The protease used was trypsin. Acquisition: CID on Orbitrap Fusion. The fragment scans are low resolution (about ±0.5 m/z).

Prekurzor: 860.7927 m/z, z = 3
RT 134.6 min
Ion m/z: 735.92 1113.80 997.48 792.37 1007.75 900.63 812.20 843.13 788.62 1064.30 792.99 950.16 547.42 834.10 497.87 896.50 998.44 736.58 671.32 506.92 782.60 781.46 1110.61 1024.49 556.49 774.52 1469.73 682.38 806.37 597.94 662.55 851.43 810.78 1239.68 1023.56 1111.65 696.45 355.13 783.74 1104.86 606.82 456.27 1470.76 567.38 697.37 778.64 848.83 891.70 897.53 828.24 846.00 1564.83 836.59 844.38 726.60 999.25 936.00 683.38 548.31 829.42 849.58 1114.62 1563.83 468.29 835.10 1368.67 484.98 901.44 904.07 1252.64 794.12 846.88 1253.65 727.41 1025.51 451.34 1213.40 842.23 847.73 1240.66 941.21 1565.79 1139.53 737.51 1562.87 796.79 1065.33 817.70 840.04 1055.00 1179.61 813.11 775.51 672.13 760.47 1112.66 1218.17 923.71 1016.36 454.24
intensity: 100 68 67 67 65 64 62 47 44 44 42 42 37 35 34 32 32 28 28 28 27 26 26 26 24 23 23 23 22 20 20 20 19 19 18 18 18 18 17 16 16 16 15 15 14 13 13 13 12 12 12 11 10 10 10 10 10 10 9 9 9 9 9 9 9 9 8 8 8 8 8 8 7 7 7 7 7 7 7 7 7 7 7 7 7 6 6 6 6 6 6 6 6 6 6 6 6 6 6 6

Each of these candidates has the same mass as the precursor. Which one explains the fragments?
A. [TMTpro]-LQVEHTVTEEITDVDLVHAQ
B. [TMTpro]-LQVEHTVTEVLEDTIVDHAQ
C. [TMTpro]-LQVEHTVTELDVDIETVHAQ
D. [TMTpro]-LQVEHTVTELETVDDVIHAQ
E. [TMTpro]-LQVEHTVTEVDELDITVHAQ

Best fit: A
A count of matched b and y ions gives 27 for A, 18 for B, 16 for C, 23 for D and 21 for E.

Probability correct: 99%
Annotated peaks: y3 at 355.13; y4 at 454.24; b5++ at 456.27; b6++ at 506.92; y5 at 567.38; b8++ at 606.82; b9++ at 671.32; y6 at 682.38; y6 isotope at 683.38; b4 at 774.52; b4 isotope at 775.51; y7 at 781.46; b18+++ at 788.62; b11++ at 792.37; b19+++ at 812.20; b12-H2O++ at 834.10; b12++ at 843.13; b13-H2O++ at 891.70; y8 at 896.50; y8 isotope at 897.53; b13++ at 900.63; y16++ at 904.07; b14-H2O++ at 941.21; b14++ at 950.16; y9 at 997.48; y9 isotope at 998.44; b15++ at 1007.75; b16++ at 1064.30; b17-H2O++ at 1104.86; y10 at 1110.61; b17++ at 1113.80; y11 at 1239.68; y11 isotope at 1240.66; y12 at 1368.67; y13 at 1469.73